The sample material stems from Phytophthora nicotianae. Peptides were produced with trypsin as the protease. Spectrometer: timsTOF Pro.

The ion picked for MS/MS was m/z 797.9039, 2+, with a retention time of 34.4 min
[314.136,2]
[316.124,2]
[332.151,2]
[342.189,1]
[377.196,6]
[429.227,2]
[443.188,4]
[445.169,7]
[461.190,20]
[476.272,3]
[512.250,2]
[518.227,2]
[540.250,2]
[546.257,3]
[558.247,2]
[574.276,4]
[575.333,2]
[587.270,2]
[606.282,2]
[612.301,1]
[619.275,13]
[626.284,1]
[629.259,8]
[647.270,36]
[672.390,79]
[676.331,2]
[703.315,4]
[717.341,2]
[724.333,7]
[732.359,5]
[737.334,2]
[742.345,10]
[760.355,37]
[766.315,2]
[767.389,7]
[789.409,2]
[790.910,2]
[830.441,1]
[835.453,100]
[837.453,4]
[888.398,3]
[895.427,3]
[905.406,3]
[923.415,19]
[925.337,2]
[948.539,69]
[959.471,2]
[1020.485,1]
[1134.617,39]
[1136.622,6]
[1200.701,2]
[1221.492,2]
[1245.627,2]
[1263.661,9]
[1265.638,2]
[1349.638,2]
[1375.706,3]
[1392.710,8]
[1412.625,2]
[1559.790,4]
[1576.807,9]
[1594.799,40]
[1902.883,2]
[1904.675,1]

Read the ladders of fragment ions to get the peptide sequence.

The precursor ion (m/z 797.9039, charge 2+) has a neutral mass of 1593.793 Da.

Beginning at water plus a proton (19.018), read the y ions from the C-terminus:
y(n) 377.196: +358.178 = residues not identified by this step
y(n) 476.272: +99.076 = V
y(n) 575.333: +99.061 = V
y(n) 672.390: +97.057 = P
y(n) 835.453: +163.063 = Y
y(n) 948.539: +113.086 = L/I
y(n) 1134.617: +186.078 = W
y(n) 1263.661: +129.044 = E
y(n) 1392.710: +129.049 = E
Subtracting the last y ion from MH+: 202.09 = a gap, perhaps A + M, or T + T

Stepping through the b ions from the N-terminus, beginning from a proton (1.007):
b(n) 332.151: +331.144 = residues not identified by this step
b(n) 461.190: +129.039 = E
b(n) 647.270: +186.080 = W
b(n) 760.355: +113.085 = L/I
b(n) 923.415: +163.060 = Y
b(n) 1020.485: +97.070 = P

From these steps alone: [gap 202.09]EEWLYPVV[gap 358.178]. I and L are not distinguished.

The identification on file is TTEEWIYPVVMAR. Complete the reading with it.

TT weighs 202.095, for the gap of 202.09.
MAR weighs 358.179, for the gap of 358.178.
The whole peptide comes to 1593.786 Da, against 1593.793 measured.

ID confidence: 0.99
Annotation: 314.14 b3-H2O, 332.15 b3, 377.20 y3, 461.19 b4, 476.27 y4, 575.33 y5, 619.28 a5, 629.26 b5-H2O, 647.27 b5, 672.39 y6, 732.36 a6, 742.35 b6-H2O, 760.36 b6, 835.45 y7, 895.43 a7, 905.41 b7-H2O, 923.42 b7, 948.54 y8, 1020.49 b8, 1134.62 y9, 1263.66 y10, 1349.64 b11, 1392.71 y11, 1594.80 precursor